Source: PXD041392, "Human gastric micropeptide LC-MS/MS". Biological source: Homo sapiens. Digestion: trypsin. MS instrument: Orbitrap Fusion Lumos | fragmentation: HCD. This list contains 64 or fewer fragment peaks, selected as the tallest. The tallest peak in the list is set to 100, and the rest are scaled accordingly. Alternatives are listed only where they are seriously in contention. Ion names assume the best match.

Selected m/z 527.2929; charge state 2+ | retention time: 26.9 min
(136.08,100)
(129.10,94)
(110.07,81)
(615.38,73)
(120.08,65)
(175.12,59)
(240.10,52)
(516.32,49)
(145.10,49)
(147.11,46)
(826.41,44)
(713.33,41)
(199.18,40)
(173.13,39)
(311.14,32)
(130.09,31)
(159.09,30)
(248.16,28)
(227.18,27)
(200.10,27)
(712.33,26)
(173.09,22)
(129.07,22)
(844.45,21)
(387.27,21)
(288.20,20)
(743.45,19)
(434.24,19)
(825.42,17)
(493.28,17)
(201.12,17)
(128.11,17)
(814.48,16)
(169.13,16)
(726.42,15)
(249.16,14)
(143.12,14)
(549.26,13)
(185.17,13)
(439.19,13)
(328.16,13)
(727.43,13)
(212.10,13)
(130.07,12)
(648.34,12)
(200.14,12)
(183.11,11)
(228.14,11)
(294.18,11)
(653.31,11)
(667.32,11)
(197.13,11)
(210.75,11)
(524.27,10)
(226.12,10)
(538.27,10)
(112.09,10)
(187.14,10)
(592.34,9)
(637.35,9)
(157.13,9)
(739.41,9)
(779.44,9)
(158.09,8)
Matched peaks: Imm-R-NH3 = 112.09, y1-NH3 = 158.09, y1 = 175.12, a2 = 212.10, b2 = 240.10, y2 = 288.20, b3 = 311.14, internal-QAQ = 328.16, y3 = 387.27, b4 = 439.19, y4 = 516.32, b5 = 538.27, y5 = 615.38, y6-NH3 = 726.42, y6 = 743.45, y7 = 814.48
Interpretation: [-17.0265]-QQAQVEVIR
Estimated probability: 0.99
PTMs: cyclisation to pyroglutamate on the N-terminus
Formula: C45H76N14O15
Monoisotopic mass: 1052.5615 Da
Matched intensity: 26%
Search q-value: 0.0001
Order not shown by the fragments: Q1-Q2